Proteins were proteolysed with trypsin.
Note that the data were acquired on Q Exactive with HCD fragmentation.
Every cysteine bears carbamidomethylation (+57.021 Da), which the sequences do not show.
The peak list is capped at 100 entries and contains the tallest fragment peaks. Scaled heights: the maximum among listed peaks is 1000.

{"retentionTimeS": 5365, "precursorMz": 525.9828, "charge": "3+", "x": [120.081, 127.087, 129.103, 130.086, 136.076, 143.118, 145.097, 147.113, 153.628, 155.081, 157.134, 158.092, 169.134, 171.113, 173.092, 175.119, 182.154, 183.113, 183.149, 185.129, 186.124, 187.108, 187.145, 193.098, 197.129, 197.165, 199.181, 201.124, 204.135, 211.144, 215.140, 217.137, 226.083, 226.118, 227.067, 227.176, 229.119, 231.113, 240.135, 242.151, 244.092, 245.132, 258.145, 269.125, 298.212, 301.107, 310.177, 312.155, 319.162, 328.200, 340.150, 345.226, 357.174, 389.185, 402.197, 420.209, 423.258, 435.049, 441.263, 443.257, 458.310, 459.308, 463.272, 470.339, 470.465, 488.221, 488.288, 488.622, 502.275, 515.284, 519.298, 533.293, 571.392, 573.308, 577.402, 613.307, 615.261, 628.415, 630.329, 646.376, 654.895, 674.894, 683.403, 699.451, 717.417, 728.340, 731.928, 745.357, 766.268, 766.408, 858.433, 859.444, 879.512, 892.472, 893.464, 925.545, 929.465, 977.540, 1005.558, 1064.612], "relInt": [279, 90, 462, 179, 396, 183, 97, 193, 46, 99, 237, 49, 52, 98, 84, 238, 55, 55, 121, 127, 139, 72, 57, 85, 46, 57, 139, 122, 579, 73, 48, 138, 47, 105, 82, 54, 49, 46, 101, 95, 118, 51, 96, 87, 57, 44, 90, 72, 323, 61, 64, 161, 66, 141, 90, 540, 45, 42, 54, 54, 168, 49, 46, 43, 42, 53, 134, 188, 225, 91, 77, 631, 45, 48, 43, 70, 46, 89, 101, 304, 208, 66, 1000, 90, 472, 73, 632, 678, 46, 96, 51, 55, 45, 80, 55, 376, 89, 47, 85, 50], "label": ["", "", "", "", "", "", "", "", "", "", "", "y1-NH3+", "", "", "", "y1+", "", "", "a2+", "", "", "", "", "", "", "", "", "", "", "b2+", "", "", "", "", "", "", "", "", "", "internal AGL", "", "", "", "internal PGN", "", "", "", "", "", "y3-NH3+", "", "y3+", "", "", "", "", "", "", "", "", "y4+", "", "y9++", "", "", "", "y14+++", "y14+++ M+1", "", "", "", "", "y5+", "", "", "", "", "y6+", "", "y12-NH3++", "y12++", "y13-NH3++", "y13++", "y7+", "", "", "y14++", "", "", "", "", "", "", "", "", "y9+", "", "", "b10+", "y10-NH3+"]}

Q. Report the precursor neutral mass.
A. 1574.927 Da, the result of (m/z minus 1.00728) times 3.

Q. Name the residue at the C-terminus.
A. R = arginine.

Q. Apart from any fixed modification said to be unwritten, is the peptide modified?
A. No reportable modification.

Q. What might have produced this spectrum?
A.
- LPGNLRPEAGLLGIR (confidence 0.99)